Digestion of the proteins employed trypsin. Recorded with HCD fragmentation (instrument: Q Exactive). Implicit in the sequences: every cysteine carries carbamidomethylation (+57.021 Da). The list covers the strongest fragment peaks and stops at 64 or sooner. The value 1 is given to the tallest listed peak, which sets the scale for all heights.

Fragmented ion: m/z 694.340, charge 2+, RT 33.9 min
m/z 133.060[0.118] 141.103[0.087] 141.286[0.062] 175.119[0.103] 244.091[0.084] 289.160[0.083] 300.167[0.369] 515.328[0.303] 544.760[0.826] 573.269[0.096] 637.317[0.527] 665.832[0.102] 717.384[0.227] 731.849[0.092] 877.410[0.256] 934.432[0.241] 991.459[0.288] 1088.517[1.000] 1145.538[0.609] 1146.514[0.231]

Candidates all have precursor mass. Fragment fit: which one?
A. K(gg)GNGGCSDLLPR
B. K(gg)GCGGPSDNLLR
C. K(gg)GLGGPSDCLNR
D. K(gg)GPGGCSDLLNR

Option D.

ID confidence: almost certain
Annotation:
175.119: y1
289.160: y2
515.328: y4
717.384: y6
877.410: y7
934.432: y8
991.459: y9
1088.517: y10
544.760: y10 2+
1145.538: y11
573.269: y11 2+
300.167: b2